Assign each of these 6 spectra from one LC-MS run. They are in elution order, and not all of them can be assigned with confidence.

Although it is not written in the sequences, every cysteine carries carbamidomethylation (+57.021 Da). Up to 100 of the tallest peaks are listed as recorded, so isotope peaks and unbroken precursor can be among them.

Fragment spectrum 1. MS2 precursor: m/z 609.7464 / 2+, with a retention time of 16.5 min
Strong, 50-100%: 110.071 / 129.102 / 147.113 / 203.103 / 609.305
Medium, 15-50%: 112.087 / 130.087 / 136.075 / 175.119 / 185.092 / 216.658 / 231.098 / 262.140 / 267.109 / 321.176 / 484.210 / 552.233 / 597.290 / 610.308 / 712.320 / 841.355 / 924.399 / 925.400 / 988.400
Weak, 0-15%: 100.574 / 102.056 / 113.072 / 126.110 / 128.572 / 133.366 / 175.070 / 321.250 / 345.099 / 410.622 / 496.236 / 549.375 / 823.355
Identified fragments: y1 +K (147.11) | y3 +SS (321.18) | y4 +M[+31.9898] (484.21) | y5 +L (597.29) | y6 +D (712.32) | y7 +E (841.36) | y8 +M[+15.9949] (988.40) | b2 +TE (231.10) | y1-H2O (129.10) | y1-NH3 (130.09) | y7-H2O (823.36) | y8-CH4SO (924.40) | a2 (203.10) | int. SS (175.07) | imm(E) (102.06) | y8-CH4SO iso1 (925.40)
Top hit: TEM[+15.9949]EDLM[+31.9898]SSK, probable, 90%
Error: -0.8 ppm | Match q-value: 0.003 | Observed mass: 1217.478 Da | Stretches of unproven order: T1-E2

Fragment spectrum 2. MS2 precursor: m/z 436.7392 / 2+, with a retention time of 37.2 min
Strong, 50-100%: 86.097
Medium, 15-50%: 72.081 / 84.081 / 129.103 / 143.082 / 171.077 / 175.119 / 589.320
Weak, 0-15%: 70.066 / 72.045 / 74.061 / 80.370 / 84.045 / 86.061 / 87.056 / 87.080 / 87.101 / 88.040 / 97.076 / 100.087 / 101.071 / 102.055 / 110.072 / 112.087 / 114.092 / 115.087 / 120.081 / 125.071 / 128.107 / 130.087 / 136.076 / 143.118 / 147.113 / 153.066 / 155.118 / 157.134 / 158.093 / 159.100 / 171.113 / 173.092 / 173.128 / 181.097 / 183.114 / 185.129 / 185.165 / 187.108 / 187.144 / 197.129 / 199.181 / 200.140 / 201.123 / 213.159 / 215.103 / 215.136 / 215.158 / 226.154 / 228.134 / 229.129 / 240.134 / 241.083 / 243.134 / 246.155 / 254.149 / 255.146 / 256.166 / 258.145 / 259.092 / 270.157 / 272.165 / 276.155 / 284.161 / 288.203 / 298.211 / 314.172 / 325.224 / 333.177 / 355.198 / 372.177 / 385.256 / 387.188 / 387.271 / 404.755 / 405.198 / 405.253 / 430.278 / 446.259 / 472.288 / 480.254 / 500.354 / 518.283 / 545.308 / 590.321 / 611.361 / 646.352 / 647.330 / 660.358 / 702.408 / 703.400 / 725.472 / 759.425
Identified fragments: y1 +K (147.11) | y2 +E (276.16) | y3 +E (405.20) | y4 +L (518.28) | y5 +A (589.32) | y6 +L (702.41) | b2 +[+42.0106]-GA (171.08) | b3 +L (284.16) | b4 +A (355.20) | y1-H2O (129.10) | y1-NH3 (130.09) | y2-H2O (258.15) | y3-H2O (387.19) | b2-H2O (153.07) | a1 (72.05) | a2 (143.08) | a3 (256.17) | int. LAL (298.21) | int. ALE (314.17) | int. LEE (372.18) | imm(E-H2O) (84.05) | imm(K-NH3) (84.08) | imm(L/I) (86.10) | imm(E) (102.06) | imm(L/I) iso1 (87.10) | y5 iso1 (590.32)
Top hit: [+42.0106]-GALALEEK, probable, 85%
Error: -1.4 ppm | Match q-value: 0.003 | Observed mass: 871.464 Da | Stretches of unproven order: G1-A2

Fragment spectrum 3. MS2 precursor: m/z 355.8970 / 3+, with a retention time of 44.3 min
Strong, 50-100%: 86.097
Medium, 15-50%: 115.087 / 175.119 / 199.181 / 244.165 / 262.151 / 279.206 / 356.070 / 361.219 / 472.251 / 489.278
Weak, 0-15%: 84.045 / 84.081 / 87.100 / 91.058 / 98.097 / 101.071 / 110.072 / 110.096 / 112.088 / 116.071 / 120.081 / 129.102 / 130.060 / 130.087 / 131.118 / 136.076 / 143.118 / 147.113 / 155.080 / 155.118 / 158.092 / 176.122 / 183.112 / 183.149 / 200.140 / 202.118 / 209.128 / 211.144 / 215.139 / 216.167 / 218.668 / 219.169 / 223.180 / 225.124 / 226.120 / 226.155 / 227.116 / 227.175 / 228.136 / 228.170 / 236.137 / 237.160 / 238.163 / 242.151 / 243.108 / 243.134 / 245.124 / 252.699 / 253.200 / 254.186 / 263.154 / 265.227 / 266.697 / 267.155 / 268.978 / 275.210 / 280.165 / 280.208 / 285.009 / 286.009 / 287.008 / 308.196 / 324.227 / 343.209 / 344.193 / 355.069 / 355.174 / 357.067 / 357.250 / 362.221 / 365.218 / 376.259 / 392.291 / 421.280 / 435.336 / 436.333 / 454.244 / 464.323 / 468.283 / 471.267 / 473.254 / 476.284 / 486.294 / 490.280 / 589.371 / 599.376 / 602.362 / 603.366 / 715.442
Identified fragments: y1 +R (175.12) | y2 +S (262.15) | y3 +V (361.22) | y4 +Q (489.28) | y5 +L (602.36) | y6 +L (715.44) | b2 +[+26.0157]-VK (254.19) | b4 +PL (464.32) | y1-NH3 (158.09) | y2-NH3 (245.12) | y3-H2O (343.21) | y3-NH3 (344.19) | y4-H2O (471.27) | y4-NH3 (472.25) | y4-H2O++ (236.14) | b2-NH3 (237.16) | a1 (98.10) | int. PL-CO (183.15) | int. LL-CO (199.18) | int. QV-CO (200.14) | int. PL (211.14) | int. KP (226.16) | int. LL (227.18) | int. QV (228.14) | int. LQ (242.15) | int. PLL (324.23) | imm(Q-NH3) (84.05) | imm(K-NH3) (84.08) | imm(L/I) (86.10) | imm(Q) (101.07) | imm(R-NH3) (112.09) | imm(L/I) iso1 (87.10) | y1 iso1 (176.12) | b2-NH3 iso1 (238.16) | y2 iso1 (263.15) | y3 iso1 (362.22) | y4-NH3 iso1 (473.25) | y4 iso1 (490.28) | y5 iso1 (603.37)
Top hit: [+26.0157]-VKPLLQVSR, probable, 85%
Error: -1.4 ppm | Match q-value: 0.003 | Observed mass: 1064.669 Da | Stretches of unproven order: V1-K2

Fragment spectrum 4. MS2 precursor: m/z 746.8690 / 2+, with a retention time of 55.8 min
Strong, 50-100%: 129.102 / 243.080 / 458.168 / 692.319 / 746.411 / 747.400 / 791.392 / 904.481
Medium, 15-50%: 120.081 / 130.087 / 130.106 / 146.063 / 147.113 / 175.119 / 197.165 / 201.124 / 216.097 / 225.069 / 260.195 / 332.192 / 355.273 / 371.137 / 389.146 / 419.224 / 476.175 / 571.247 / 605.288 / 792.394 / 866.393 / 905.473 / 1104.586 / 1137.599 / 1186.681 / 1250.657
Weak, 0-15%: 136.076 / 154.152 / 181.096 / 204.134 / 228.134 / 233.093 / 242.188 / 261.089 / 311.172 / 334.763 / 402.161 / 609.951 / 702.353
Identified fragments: y1 +K (147.11) | y2 +G (204.13) | y4 +GA (332.19) | y5 +S (419.22) | y7 +GE (605.29) | y8 +S (692.32) | y9 +V (791.39) | y10 +I (904.48) | y12 +SI (1104.59) | b2 +[+42.0106]-MS (261.09) | b3 +Q (389.15) | b4 +S (476.18) | b6 +II (702.35) | y1-H2O (129.10) | y1-NH3 (130.09) | b2-H2O (243.08) | b3-H2O (371.14) | b4-H2O (458.17) | b5-H2O (571.25) | a1 (146.06) | a2 (233.09) | int. SI (201.12) | int. SQ (216.10) | y1-H2O iso1 (130.11) | y9 iso1 (792.39)
Top hit: [+42.0106]-MSQSIIVSGESGAGK, probable, 90%
Error: -0.3 ppm | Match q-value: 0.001 | Observed mass: 1491.723 Da | Stretches of unproven order: M1-S2, G9-E10, G12-A13

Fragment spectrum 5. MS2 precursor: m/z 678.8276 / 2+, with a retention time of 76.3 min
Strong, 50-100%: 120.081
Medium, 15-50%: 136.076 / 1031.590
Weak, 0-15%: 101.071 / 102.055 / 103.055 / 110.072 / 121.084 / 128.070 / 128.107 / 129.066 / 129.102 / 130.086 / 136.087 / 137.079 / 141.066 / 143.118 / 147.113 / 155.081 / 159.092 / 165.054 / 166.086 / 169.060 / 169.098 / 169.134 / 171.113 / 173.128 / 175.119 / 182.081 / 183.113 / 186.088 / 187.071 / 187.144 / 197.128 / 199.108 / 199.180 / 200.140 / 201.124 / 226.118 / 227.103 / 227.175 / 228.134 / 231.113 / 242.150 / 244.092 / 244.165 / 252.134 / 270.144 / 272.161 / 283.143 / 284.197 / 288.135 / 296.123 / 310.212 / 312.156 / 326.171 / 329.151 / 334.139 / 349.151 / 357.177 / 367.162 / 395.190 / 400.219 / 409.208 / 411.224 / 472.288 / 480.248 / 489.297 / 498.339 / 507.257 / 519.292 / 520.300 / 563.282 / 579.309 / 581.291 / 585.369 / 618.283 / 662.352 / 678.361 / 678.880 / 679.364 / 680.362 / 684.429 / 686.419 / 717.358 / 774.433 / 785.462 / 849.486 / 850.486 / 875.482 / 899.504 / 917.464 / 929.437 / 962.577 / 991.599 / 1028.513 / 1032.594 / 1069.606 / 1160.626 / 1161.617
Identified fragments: y1 +Y (182.08) | y2 +F (329.15) | b2 +VP (197.13) | b4 +VD (411.22) | b6 +PA (579.31) | b10 (1028.51) | b7-H2O (662.35) | a2 (169.13) | int. PAT-H2O (252.13) | int. PAT (270.14) | int. PVD (312.16) | int. YGQ (349.15) | int. PVDP (409.21) | int. PVDPA (480.25) | int. PVDPAT (581.29) | imm(Q) (101.07) | imm(F) (120.08) | imm(Y) (136.08) | imm(F) iso1 (121.08) | imm(Y) iso1 (137.08)
Top hit: VPVDPATYGQFY, likely, 70%
Observed mass: 1355.641 Da

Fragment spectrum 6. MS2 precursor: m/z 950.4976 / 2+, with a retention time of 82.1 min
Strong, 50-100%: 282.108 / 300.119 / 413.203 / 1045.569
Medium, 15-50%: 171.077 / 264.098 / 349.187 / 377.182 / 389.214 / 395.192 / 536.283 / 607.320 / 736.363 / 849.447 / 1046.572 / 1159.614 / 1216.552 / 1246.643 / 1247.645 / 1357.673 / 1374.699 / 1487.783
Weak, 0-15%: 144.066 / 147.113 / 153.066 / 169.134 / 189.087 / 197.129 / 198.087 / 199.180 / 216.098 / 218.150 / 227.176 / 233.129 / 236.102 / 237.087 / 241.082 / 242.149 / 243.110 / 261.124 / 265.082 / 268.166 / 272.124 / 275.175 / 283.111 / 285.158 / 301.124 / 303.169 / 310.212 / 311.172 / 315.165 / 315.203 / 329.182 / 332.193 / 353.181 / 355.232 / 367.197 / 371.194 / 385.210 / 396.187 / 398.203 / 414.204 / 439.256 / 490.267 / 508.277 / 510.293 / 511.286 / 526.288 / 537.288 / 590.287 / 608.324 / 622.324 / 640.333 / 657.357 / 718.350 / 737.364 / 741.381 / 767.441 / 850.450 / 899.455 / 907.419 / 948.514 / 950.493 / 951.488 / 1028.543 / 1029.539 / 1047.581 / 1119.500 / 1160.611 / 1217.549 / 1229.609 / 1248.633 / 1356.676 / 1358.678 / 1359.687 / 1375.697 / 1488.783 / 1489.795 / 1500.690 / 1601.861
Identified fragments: y1 +K (147.11) | y2 +A (218.15) | y3 +N (332.19) | y4 +G (389.21) | y5 +F (536.28) | y6 +A (607.32) | y7 +E (736.36) | y8 +L (849.45) | y9 +V (948.51) | y10 +P (1045.57) | y11 +N (1159.61) | y12 +S (1246.64) | y13 +Q (1374.70) | y14 +L (1487.78) | b2 +[+42.0106]-EQ (300.12) | b3 +L (413.20) | b4 +L (526.29) | b6 +QS (741.38) | y3-NH3 (315.17) | y7-H2O (718.35) | y10-NH3 (1028.54) | y12-NH3 (1229.61) | y13-NH3 (1357.67) | b2-H2O (282.11) | b3-H2O (395.19) | b4-H2O (508.28) | a1 (144.07) | a2 (272.12) | a3 (385.21) | precursor++ (950.49) | int. PV-CO (169.13) | int. PV (197.13) | int. QS-H2O (198.09) | int. LL-CO (199.18) | int. QS (216.10) | int. LL (227.18) | int. QL (242.15) | int. GNA (243.11) | int. PVL (310.21) | int. NPV (311.17) | int. LQS (329.18) | int. QLL (355.23) | int. SNPV (398.20) | int. PVLE (439.26) | int. PVLEA (510.29) | int. PVLEAF (657.36) | b2-H2O iso1 (283.11) | b2 iso1 (301.12) | b3 iso1 (414.20) | y5 iso1 (537.29) | y6 iso1 (608.32) | y7 iso1 (737.36) | y8 iso1 (850.45) | y10-NH3 iso1 (1029.54) | y10 iso1 (1046.57) | y10 iso2 (1047.58) | y11 iso1 (1160.61) | y12 iso1 (1247.65) | y13-NH3 iso1 (1358.68) | y13-NH3 iso2 (1359.69) | y13 iso1 (1375.70) | y14 iso1 (1488.78) | y14 iso2 (1489.80)
Top hit: [+42.0106]-EQLLQSNPVLEAFGNAK, probable, 90%
Error: +3.6 ppm | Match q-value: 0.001 | Observed mass: 1898.981 Da | Stretches of unproven order: E1-Q2

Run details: Source organism: Homo sapiens. Proteins were cut into peptides with trypsin. Mass spectrometer Q Exactive HF, fragmentation HCD.